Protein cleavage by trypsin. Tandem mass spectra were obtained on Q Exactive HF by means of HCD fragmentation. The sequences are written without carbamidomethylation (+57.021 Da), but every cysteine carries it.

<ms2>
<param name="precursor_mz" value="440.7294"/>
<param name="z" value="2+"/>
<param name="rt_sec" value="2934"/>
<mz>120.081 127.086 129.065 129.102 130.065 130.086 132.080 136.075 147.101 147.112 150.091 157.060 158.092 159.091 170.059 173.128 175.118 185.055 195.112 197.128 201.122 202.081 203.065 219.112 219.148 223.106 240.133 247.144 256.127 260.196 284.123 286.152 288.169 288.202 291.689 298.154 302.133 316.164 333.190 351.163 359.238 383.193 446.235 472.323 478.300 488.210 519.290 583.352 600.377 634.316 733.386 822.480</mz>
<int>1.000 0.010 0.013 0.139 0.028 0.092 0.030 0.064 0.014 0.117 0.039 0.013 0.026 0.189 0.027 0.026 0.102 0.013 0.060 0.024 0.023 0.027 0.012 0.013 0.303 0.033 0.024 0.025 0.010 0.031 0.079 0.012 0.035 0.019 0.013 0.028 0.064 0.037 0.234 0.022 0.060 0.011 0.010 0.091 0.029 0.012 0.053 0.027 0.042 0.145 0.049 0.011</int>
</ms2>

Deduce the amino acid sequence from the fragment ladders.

Taking the precursor at m/z 440.7294 with its charge of 2+, we get a neutral mass of 879.444 Da.

Stepping through the y ions from the C-terminus, beginning from water plus a proton (19.018):
y1 147.112: +128.094 = K
y2 333.190: +186.078 = W
y4 519.290: +186.100 = tentatively S + V, order unknown
y5 634.316: +115.026 = D
y6 733.386: +99.070 = V
Taking the last y ion from MH+ leaves 147.07 = F

Reading, N- to C-terminus: FVD<186.100>WK (unresolved stretches are given as masses).

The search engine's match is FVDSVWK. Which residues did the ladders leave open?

SV weighs 186.100, for the gap of 186.100.
Its calculated mass is 879.449 Da, and the precursor gives 879.444.

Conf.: near certain
Identified fragments: {"147.112": "y1", "333.190": "y2", "519.290": "y4", "634.316": "y5", "733.386": "y6", "247.144": "b2", "129.102": "y1-H2O", "130.086": "y1-NH3", "316.164": "y2-NH3", "219.148": "a2", "185.055": "internal DS-H2O", "203.065": "internal DS", "284.123": "internal VDS-H2O", "286.152": "internal VW", "302.133": "internal VDS", "488.210": "internal DSVW", "120.081": "imm. F", "159.091": "imm. W"}